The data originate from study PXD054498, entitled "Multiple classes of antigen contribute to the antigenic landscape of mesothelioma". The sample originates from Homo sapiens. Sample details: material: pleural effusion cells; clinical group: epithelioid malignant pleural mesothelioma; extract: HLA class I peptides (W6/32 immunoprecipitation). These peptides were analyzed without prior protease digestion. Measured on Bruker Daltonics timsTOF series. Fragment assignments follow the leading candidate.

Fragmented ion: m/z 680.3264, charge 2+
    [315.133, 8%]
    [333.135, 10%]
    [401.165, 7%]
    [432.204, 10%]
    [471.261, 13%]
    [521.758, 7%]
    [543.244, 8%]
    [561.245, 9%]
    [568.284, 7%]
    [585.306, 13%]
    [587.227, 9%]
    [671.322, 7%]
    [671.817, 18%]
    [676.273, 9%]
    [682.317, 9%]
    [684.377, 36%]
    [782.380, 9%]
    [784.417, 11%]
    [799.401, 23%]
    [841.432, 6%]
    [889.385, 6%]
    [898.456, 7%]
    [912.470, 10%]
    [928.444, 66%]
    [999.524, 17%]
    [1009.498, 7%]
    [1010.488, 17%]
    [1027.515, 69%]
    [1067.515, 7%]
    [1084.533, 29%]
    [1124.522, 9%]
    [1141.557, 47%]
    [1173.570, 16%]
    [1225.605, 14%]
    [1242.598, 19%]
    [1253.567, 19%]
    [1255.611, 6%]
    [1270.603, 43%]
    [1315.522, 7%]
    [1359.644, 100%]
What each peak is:
333.135,y4
432.204,y5
561.245,y6
676.273,y7
889.385,y9
1173.570,y12
471.261,b4
585.306,b5
684.377,b6
799.401,b7
928.444,b8
1027.515,b9
1084.533,b10
1141.557,b11
1270.603,b12
315.133,y4-H2O
543.244,y6-H2O
568.284,b5-NH3
782.380,b7-NH3
1009.498,b9-H2O
1010.488,b9-NH3
1067.515,b10-NH3
1124.522,b11-NH3
1253.567,b12-NH3
999.524,a9
1242.598,a12
671.322,prec-H2O²⁺
671.817,prec-NH3²⁺
1359.644,prec
401.165,DEVG internal
Sequence: WGKVNVDEVGGEA
Estimated confidence: 99%
Calculated monoisotopic mass: 1358.6466 Da
Precursor mass error: -6.2 ppm
Intensity explained: 88%
Bond coverage: 10 of 12
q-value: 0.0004
Precursor neutral mass: 1358.638 Da